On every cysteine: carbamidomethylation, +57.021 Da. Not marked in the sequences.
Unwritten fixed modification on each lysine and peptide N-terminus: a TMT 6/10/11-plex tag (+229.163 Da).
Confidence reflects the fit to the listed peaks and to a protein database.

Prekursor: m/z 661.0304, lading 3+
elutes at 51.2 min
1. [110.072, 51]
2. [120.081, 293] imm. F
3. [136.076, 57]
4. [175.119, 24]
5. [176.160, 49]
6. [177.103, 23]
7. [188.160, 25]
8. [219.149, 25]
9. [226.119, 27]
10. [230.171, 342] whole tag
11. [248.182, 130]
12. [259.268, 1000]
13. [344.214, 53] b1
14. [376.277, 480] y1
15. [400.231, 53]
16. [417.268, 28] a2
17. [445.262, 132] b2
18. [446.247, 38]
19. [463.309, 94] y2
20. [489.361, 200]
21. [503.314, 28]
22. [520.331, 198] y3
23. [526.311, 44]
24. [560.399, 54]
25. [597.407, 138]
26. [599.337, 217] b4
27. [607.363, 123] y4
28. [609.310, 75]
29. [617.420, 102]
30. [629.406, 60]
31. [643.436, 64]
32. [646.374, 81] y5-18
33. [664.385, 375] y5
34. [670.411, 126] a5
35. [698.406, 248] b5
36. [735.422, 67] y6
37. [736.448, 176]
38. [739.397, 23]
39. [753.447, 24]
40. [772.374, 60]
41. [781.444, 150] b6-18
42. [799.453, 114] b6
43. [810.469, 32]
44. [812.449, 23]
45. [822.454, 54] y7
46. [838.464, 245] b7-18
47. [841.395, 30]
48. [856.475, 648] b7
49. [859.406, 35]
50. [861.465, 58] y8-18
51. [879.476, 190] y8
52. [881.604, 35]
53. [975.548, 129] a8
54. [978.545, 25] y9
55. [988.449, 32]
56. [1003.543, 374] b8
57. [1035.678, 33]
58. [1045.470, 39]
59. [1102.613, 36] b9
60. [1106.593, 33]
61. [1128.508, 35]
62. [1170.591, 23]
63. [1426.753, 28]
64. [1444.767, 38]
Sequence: NTPGVTGFVGSAGSGSK, 99%
Elemental formula: C80[13C]8H143N21[15N]2O28 | Intensity explained: 62% | Cleavages seen: 15 of 16 | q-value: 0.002 | From protein: Transcription termination/antitermination protein NusG (nusG, Q06795) | Protein positions: 81-97 | Species: Bacillus subtilis | Stretches of unproven order: P3-G4

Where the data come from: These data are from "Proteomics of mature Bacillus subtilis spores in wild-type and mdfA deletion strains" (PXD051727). The analysed material came from Bacillus subtilis PY79. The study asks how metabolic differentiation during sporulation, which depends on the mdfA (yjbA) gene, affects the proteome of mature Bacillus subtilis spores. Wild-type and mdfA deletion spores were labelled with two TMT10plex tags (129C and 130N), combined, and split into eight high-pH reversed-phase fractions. Sample conditions: strain: PY79; material: mature spores; extract: high pH reversed-phase peptide fraction; fraction: 6. The digest was prepared with trypsin. Run on Orbitrap Fusion.